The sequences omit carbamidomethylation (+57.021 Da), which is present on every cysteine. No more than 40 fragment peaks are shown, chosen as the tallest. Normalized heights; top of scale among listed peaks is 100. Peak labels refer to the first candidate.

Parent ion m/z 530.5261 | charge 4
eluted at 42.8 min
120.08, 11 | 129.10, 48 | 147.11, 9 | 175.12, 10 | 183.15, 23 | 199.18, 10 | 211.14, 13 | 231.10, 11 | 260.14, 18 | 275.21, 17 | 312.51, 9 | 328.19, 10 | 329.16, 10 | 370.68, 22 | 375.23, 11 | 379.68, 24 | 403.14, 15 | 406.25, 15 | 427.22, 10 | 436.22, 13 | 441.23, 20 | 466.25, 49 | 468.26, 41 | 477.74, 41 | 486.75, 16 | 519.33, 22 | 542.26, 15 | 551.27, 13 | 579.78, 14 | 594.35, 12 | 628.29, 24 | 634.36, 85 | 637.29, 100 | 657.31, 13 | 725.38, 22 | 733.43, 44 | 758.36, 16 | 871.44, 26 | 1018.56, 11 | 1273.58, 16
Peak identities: y1 (147.11), y2 (275.21), y3 (406.25), y4 (519.33), y5 (634.36), y6 (733.43), y9 (1018.56), b3 (441.23), b5 (657.31), b5²⁺ (329.16), b6 (758.36), b6²⁺ (379.68), b7 (871.44), b7²⁺ (436.22), b8²⁺ (486.75), b9²⁺ (551.27), b10²⁺ (579.78), b11 (1273.58), b11²⁺ (637.29), y1-H2O (129.10), b6-H2O²⁺ (370.68), b7-H2O²⁺ (427.22), b8-H2O²⁺ (477.74), b9-H2O²⁺ (542.26), b11-H2O²⁺ (628.29), ET internal (231.10), MK internal (260.14), DLV internal (328.19), TEGD internal (403.14), immonium F (120.08)
Suggested sequence: RFHSETLTEGDLVDLMKK (confidence 0.99)
Modified residues: none
Calculated mass: 2118.0779 Da
Mass error: -1.2 ppm
Backbone bonds with an ion: 14 of 17
From protein: Carbonyl reductase [NADPH] 3 (CBR3, O75828)
Residues: 157-174
Protein's organism: Homo sapiens
Measured neutral mass: 2118.075 Da

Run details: Sample: Homo sapiens. Peptides were fragmented with HCD.